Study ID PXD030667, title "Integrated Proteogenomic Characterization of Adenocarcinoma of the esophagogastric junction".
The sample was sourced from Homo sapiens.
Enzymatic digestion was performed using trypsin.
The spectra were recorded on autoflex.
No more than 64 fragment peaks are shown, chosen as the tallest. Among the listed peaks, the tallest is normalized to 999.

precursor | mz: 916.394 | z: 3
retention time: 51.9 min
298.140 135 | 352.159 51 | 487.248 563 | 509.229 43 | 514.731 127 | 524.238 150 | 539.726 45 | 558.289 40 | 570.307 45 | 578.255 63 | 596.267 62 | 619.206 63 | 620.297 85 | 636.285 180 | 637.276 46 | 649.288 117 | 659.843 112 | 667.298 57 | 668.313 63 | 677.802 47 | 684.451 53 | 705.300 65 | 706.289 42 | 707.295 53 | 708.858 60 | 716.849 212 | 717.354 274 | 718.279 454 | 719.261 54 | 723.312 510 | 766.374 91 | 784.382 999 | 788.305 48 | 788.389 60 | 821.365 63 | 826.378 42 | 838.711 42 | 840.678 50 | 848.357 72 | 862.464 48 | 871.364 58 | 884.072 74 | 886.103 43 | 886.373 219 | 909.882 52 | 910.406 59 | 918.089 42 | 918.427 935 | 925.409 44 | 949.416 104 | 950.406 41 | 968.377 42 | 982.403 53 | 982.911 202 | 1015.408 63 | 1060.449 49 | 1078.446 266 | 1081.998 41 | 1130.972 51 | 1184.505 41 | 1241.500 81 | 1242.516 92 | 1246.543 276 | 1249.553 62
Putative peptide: FQSC(+57.02)LSPEEPAPES(+79.97)PQVPEAPGGSAV
Estimated confidence: fairly confident, 90%
Modified residues: carbamidomethylation on C4 and phosphorylation on S14
Monoisotopic mass: 2746.1833 Da
Bond coverage: 8 of 25
Protein's organism: Homo sapiens
Measured neutral mass: 2746.160 Da
Labelled peaks:
- 784.38: y9+
- 487.25: y6+
- 723.31: b6+
- 718.28: internal-PES(+79.97)PQV
- 1246.54: b11+
- 1078.45: b9+
- 636.29: b5+
- 524.24: internal-PEEPA
- 298.14: internal-EPA
- 949.42: b8+
- 766.37: y9-H2O+
- 705.30: b6-H2O+
- 910.41: p-H2O+++
- 1060.45: b9-H2O+
- 706.29: b6-NH3+
- 558.29: y7+